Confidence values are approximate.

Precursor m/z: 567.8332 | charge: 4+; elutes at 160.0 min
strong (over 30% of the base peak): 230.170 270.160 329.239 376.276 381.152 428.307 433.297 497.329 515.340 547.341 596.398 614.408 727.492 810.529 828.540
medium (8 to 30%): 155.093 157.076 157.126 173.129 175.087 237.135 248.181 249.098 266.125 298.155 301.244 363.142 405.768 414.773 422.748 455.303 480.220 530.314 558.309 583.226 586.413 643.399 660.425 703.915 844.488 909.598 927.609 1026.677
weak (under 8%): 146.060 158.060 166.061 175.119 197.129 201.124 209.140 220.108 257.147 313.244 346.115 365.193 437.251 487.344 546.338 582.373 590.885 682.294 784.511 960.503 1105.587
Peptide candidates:
#1 (+229.16)-VVSVLTVVHQDW(+15.99)LNGK(+229.16) | 0.90
Mods: a TMT 6/10/11-plex tag on the N-terminus, oxidation on W12 and a TMT 6/10/11-plex tag on K16; Molecular formula: C98[13C]8H172N24[15N]2O28; Calculated monoisotopic mass: 2267.3043 Da; Error: -0.3 ppm; Backbone bonds with an ion: 14 of 15; Order not shown by the fragments: Q10-D11
Peak identities:
173.129,internal-TV-CO
201.124,internal-TV
209.140,internal-VH-CO
230.170,cleaved tag
237.135,internal-VH
266.125,internal-HQ
301.244,a1
329.239,b1
365.193,internal-VHQ
376.276,y1
381.152,internal-HQD
428.307,b2
433.297,y2
437.251,internal-TVVH
480.220,internal-VHQD
487.344,a3
497.329,b3-H2O
515.340,b3
530.314,y3-NH3
547.341,y3
582.373,b9++
583.226,internal-HQDW(+15.99)
586.413,a4
596.398,b4-H2O
614.408,b4
643.399,y4-NH3
660.425,y4
703.915,b11++
727.492,b5
810.529,b6-H2O
828.540,b6
909.598,b7-H2O
927.609,b7
960.503,y6-NH3
1026.677,b8
1105.587,y7

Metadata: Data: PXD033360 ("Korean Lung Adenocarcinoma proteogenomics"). The sample was obtained from Homo sapiens. Peptides were produced with trypsin as the protease. Fragmentation was carried out by HCD, with Q Exactive as the instrument.